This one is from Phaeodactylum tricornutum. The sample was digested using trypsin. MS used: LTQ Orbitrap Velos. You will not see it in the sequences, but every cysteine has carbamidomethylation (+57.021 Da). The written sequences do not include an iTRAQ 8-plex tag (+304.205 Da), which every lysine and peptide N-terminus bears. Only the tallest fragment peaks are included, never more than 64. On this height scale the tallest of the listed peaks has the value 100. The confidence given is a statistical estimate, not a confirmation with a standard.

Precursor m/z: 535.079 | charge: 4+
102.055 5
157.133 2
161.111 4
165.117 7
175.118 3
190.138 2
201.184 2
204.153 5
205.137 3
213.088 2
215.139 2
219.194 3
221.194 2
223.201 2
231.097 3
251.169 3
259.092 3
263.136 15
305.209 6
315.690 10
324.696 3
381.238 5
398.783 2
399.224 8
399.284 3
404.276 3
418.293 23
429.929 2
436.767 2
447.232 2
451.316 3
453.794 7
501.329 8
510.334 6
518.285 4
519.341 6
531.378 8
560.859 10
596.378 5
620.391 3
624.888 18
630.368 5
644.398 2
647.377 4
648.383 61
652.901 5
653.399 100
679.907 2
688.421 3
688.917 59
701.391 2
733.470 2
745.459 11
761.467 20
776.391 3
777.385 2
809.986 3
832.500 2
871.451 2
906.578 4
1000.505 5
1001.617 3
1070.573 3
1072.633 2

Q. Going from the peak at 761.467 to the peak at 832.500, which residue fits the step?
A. Subtraction gives 71.033, which matches the residue mass of alanine (A) (71.037).

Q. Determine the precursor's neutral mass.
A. Mass (neutral) 2136.287 Da, computed as (m/z − 1.00728) × 4.

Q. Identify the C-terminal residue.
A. Residue: arginine (R).

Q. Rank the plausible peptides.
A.
- LTELAGGATIWLKR, probability 99%

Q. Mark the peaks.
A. 102.06 [imm(E)] | 175.12 [y1] | 213.09 [TE-H2O internal] | 215.14 [TI internal] | 231.10 [TE internal] | 305.21 [intact tag] | 418.29 [b1] | 453.79 [y4++] | 501.33 [b2-H2O] | 510.33 [y5++] | 519.34 [b2] | 560.86 [y6++] | 596.38 [y7++] | 620.39 [a3] | 624.89 [y8++] | 630.37 [b3-H2O] | 644.40 [y9-H2O++] | 648.38 [b3] | 653.40 [y9++] | 679.91 [y10-H2O++] | 688.92 [y10++] | 733.47 [a4] | 745.46 [y11++] | 761.47 [b4] | 809.99 [y12++] | 832.50 [b5] | 906.58 [y4]

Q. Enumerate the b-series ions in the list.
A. b1, b2, b3, b4 and b5.

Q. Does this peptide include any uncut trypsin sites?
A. Yes, 1; the enzyme did not cut after K13.

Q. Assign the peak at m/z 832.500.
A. m/z 832.500 corresponds to b5, i.e. the first 5 residues (LTELA), charge 1+.

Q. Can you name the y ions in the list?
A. y1, y4, y5, y6, y7, y8, y9, y10, y11 and y12.